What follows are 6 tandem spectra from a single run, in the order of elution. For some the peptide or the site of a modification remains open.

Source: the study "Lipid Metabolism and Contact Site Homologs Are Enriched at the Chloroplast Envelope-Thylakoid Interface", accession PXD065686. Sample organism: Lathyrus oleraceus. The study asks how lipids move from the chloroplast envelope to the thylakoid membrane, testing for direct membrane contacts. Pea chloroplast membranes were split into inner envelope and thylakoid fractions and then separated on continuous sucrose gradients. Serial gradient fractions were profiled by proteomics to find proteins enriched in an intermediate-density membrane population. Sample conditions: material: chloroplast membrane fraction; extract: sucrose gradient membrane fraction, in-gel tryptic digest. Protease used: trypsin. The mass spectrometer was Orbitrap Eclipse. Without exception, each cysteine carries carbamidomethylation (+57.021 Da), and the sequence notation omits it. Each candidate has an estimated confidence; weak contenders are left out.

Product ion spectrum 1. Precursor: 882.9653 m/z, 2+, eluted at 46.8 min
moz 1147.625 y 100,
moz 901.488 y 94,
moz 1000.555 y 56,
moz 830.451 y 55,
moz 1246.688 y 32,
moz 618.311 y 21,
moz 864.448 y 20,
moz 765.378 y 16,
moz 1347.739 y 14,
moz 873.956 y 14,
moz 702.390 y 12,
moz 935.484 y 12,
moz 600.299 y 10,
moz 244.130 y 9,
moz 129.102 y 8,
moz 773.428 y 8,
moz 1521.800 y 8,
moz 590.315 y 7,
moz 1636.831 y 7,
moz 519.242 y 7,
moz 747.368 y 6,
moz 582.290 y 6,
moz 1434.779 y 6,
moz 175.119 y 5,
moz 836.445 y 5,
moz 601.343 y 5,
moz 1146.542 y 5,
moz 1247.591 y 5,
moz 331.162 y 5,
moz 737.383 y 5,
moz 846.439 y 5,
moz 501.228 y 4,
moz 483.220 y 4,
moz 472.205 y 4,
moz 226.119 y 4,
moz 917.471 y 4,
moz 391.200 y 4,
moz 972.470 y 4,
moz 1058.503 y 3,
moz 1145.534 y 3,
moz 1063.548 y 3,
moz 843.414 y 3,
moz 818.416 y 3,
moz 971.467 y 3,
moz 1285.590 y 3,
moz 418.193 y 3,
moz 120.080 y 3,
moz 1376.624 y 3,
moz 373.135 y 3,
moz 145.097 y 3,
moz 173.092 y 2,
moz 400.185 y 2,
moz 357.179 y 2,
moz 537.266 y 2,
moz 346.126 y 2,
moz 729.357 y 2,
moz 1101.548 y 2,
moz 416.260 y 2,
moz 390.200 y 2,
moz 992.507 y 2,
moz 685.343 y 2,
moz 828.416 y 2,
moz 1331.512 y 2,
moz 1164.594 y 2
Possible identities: {"KDSSTVFVAGATGQAGIR": "99%"}
Calculated monoisotopic mass: 1763.9166 Da; Intensity explained: 87%; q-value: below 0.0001; Observed mass: 1763.916 Da
Fragment annotation:
moz 1147.625 y 100 label y12,
moz 901.488 y 94 label y10,
moz 1000.555 y 56 label y11,
moz 830.451 y 55 label y9,
moz 1246.688 y 32 label y13,
moz 618.311 y 21 label b6,
moz 864.448 y 20 label b8,
moz 765.378 y 16 label b7,
moz 1347.739 y 14 label y14,
moz 873.956 y 14 label prec-H2O^2,
moz 702.390 y 12 label y7,
moz 935.484 y 12 label b9,
moz 600.299 y 10 label b6-H2O,
moz 244.130 y 9 label b2,
moz 129.102 y 8 label unassigned,
moz 773.428 y 8 label y8,
moz 1521.800 y 8 label y16,
moz 590.315 y 7 label a6,
moz 1636.831 y 7 label y17,
moz 519.242 y 7 label b5,
moz 747.368 y 6 label b7-H2O,
moz 582.290 y 6 label unassigned,
moz 1434.779 y 6 label y15,
moz 175.119 y 5 label y1,
moz 836.445 y 5 label unassigned,
moz 601.343 y 5 label y6,
moz 1146.542 y 5 label unassigned,
moz 1247.591 y 5 label unassigned,
moz 331.162 y 5 label b3,
moz 737.383 y 5 label a7,
moz 846.439 y 5 label b8-H2O,
moz 501.228 y 4 label b5-H2O,
moz 483.220 y 4 label unassigned,
moz 472.205 y 4 label unassigned,
moz 226.119 y 4 label b2-H2O,
moz 917.471 y 4 label b9-H2O,
moz 391.200 y 4 label unassigned,
moz 972.470 y 4 label unassigned,
moz 1058.503 y 3 label unassigned,
moz 1145.534 y 3 label unassigned,
moz 1063.548 y 3 label b11,
moz 843.414 y 3 label unassigned,
moz 818.416 y 3 label unassigned,
moz 971.467 y 3 label unassigned,
moz 1285.590 y 3 label unassigned,
moz 418.193 y 3 label b4,
moz 120.080 y 3 label F immonium,
moz 1376.624 y 3 label unassigned,
moz 373.135 y 3 label unassigned,
moz 145.097 y 3 label internal AT-CO,
moz 173.092 y 2 label internal AT,
moz 400.185 y 2 label b4-H2O,
moz 357.179 y 2 label unassigned,
moz 537.266 y 2 label unassigned,
moz 346.126 y 2 label unassigned,
moz 729.357 y 2 label unassigned,
moz 1101.548 y 2 label unassigned,
moz 416.260 y 2 label y4,
moz 390.200 y 2 label a4,
moz 992.507 y 2 label b10,
moz 685.343 y 2 label unassigned,
moz 828.416 y 2 label unassigned,
moz 1331.512 y 2 label unassigned,
moz 1164.594 y 2 label b12

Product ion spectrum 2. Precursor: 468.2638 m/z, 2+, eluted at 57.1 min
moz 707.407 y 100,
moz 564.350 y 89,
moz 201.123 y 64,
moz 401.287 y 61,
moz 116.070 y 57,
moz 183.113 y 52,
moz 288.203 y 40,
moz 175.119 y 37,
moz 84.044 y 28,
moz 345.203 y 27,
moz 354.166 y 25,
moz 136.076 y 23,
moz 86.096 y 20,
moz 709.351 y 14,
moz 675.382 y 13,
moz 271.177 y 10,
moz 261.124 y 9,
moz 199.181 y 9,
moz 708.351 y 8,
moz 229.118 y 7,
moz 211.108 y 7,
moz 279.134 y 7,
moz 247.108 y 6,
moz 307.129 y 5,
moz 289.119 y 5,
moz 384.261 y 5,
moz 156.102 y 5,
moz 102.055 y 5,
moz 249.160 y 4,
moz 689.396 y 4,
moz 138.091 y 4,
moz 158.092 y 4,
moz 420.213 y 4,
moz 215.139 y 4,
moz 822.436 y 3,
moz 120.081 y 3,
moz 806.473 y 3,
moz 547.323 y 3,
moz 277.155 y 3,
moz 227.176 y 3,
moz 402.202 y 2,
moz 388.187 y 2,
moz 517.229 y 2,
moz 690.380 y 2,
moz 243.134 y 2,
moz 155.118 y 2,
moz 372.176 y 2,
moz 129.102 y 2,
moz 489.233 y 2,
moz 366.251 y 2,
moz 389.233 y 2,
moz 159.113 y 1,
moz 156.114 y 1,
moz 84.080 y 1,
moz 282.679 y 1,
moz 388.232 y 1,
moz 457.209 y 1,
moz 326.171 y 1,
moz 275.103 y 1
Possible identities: no confident match
Observed mass: 934.513 Da

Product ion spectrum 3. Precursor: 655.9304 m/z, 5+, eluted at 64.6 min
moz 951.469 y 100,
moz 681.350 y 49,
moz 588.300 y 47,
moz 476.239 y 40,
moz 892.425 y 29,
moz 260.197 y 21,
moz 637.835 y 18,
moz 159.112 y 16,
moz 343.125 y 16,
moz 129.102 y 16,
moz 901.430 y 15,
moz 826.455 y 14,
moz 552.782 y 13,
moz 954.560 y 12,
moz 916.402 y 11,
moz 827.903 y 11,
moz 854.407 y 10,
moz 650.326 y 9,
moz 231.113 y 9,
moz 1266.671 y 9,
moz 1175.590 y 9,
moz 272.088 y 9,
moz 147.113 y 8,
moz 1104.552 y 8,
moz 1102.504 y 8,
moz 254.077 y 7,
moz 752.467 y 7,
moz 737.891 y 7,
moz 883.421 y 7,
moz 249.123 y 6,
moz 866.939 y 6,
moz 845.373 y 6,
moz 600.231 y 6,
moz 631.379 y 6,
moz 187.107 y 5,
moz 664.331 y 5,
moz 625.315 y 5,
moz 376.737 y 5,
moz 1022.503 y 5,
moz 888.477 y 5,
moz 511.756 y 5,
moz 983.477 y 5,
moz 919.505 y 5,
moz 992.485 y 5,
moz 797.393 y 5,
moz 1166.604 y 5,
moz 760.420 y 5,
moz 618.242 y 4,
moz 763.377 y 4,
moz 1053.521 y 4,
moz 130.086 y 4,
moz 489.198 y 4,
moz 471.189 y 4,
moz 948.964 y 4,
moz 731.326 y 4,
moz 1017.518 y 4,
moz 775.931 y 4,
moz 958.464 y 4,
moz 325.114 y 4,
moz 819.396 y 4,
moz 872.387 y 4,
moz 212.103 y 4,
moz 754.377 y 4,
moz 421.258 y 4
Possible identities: no confident match
Observed mass: 3274.616 Da

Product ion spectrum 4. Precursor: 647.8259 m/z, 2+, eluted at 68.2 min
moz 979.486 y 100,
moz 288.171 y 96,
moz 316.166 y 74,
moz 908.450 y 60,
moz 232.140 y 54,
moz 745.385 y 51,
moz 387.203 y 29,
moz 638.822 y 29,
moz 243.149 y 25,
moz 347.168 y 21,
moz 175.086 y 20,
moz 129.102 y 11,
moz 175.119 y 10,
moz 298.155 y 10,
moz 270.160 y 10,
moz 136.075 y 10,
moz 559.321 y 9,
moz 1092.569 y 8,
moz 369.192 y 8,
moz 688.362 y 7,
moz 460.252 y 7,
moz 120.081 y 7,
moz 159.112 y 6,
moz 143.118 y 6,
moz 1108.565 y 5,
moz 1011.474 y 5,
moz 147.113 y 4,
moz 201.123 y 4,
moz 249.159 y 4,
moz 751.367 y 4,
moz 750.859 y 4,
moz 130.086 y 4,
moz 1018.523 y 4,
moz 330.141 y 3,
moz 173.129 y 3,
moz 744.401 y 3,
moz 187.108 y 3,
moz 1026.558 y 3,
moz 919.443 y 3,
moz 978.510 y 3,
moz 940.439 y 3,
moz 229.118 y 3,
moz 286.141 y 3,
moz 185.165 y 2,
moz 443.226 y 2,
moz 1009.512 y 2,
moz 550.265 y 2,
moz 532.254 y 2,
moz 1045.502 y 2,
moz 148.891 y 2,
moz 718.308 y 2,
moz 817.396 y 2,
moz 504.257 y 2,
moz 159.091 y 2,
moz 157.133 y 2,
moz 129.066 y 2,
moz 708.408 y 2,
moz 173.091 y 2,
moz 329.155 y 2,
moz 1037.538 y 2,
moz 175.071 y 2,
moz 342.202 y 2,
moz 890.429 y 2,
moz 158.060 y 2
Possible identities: unidentified
Observed mass: 1293.637 Da

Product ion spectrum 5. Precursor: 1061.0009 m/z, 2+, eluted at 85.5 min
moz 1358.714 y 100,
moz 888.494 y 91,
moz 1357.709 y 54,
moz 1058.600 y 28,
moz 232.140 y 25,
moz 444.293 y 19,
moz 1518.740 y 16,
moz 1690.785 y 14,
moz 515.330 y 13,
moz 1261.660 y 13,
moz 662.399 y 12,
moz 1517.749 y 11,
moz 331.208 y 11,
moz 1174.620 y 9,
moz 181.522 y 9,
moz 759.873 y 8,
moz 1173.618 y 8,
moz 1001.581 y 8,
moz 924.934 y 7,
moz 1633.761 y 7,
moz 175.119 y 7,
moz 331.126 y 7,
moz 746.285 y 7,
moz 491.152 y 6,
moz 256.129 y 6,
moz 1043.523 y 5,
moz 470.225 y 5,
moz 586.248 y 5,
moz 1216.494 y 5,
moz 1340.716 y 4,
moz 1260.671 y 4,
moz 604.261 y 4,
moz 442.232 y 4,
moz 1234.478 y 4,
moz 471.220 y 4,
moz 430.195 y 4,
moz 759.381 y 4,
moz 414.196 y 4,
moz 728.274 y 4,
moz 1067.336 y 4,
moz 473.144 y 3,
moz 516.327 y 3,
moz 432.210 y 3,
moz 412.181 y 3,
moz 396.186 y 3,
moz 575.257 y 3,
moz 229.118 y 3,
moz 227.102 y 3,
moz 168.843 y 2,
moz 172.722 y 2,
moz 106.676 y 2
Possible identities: {"SSVGTGDCPSDGLPEFALVGR": "99%"}
Calculated monoisotopic mass: 2119.9844 Da; Intensity explained: 62%; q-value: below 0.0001; Observed mass: 2119.987 Da
Fragment annotation:
moz 1358.714 y 100 label unassigned,
moz 888.494 y 91 label y8,
moz 1357.709 y 54 label y13,
moz 1058.600 y 28 label y10,
moz 232.140 y 25 label y2,
moz 444.293 y 19 label y4,
moz 1518.740 y 16 label y14 isotope,
moz 1690.785 y 14 label unassigned,
moz 515.330 y 13 label y5,
moz 1261.660 y 13 label unassigned,
moz 662.399 y 12 label y6,
moz 1517.749 y 11 label y14,
moz 331.208 y 11 label y3,
moz 1174.620 y 9 label y11 isotope,
moz 181.522 y 9 label unassigned,
moz 759.873 y 8 label unassigned,
moz 1173.618 y 8 label y11,
moz 1001.581 y 8 label y9,
moz 924.934 y 7 label unassigned,
moz 1633.761 y 7 label unassigned,
moz 175.119 y 7 label y1,
moz 331.126 y 7 label internal GTGD,
moz 746.285 y 7 label b8-H2O,
moz 491.152 y 6 label unassigned,
moz 256.129 y 6 label b3-H2O,
moz 1043.523 y 5 label unassigned,
moz 470.225 y 5 label internal PSDGL,
moz 586.248 y 5 label b7-H2O,
moz 1216.494 y 5 label unassigned,
moz 1340.716 y 4 label unassigned,
moz 1260.671 y 4 label y12,
moz 604.261 y 4 label b7,
moz 442.232 y 4 label unassigned,
moz 1234.478 y 4 label unassigned,
moz 471.220 y 4 label b6-H2O,
moz 430.195 y 4 label unassigned,
moz 759.381 y 4 label y14^2,
moz 414.196 y 4 label b5-H2O,
moz 728.274 y 4 label unassigned,
moz 1067.336 y 4 label unassigned,
moz 473.144 y 3 label unassigned,
moz 516.327 y 3 label unassigned,
moz 432.210 y 3 label b5,
moz 412.181 y 3 label unassigned,
moz 396.186 y 3 label unassigned,
moz 575.257 y 3 label unassigned,
moz 229.118 y 3 label unassigned,
moz 227.102 y 3 label internal PE,
moz 168.843 y 2 label unassigned,
moz 172.722 y 2 label unassigned,
moz 106.676 y 2 label unassigned

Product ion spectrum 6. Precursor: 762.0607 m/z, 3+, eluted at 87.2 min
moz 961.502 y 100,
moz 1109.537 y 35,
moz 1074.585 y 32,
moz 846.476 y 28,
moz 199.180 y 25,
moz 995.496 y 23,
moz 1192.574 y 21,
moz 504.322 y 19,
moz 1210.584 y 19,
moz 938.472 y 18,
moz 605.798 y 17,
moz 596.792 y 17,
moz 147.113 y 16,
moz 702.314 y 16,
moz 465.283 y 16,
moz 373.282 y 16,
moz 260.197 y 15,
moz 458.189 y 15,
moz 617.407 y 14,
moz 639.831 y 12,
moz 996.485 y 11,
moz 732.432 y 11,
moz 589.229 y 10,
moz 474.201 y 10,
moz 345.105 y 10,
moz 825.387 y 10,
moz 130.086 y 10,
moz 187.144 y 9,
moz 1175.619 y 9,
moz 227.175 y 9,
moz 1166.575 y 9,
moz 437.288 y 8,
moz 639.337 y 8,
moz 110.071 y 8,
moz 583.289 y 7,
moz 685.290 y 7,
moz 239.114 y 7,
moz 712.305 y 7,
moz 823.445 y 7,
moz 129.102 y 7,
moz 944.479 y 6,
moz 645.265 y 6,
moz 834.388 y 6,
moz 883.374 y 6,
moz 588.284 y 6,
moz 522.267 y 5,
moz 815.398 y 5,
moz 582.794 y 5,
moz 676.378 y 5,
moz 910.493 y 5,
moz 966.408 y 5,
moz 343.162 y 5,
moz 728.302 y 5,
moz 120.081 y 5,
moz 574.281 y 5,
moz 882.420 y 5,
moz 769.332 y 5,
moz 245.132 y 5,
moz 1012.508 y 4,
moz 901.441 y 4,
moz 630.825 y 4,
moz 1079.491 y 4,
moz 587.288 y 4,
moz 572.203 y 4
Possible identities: no reliable match
Observed mass: 2283.160 Da